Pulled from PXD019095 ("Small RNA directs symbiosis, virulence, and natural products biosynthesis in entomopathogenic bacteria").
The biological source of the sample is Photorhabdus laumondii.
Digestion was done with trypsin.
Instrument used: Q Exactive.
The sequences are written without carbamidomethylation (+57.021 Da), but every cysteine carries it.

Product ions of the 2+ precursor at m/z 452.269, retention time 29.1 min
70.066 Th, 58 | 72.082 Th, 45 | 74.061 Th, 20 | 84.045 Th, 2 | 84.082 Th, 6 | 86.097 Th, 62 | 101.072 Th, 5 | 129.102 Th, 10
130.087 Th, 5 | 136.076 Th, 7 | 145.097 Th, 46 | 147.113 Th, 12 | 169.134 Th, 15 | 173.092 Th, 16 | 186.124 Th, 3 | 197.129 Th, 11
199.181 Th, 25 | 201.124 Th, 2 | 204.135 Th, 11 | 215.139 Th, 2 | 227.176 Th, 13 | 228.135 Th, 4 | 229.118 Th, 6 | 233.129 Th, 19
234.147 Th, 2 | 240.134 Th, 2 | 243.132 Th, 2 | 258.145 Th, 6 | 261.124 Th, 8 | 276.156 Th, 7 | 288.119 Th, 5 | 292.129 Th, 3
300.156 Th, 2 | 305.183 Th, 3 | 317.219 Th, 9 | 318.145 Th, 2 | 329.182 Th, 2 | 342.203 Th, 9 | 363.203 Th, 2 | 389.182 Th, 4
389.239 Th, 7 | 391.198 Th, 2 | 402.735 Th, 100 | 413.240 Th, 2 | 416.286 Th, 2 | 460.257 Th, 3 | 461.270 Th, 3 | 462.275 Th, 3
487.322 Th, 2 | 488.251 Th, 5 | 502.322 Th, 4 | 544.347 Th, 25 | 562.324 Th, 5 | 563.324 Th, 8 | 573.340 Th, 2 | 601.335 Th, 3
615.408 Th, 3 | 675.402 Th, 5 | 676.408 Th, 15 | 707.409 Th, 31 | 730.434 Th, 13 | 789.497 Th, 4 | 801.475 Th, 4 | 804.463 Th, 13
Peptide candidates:
  VPYGAVLGK [high, 99%]
Molecular formula: C43H70N10O11
Monoisotopic mass: 902.5226 Da
Intensity explained: 65%
Cleavages seen: 8 of 8
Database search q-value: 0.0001
Precursor neutral mass: 902.523 Da
Residues whose order the peaks leave open: none
Annotated peaks: 147.113 y1, 204.135 y2, 317.219 y3, 416.286 y4, 487.322 y5, 544.347 y6, 707.409 y7, 804.463 y8, 402.735 y8++, 197.129 b2, 488.251 b5, 129.102 y1-H2O, 130.087 y1-NH3, 186.124 y2-H2O, 169.134 a2, 460.257 a5, 228.135 internal-GAV, 233.129 internal-PY-CO, 261.124 internal-PY, 292.129 internal-YGA, 318.145 internal-PYG, 389.182 internal-PYGA, 391.198 internal-YGAV, 601.335 internal-PYGAVL, 70.066 immonium P, 72.082 immonium V, 84.082 immonium K-NH3, 86.097 immonium L/I, 136.076 immonium Y
Probable co-eluting peptide: ILITGVASK, charge 2, m/z 451.29; its peaks: 227.176 b2, 234.147 y2, 305.183 y3, 461.270 y5, 562.324 y6, 675.402 y7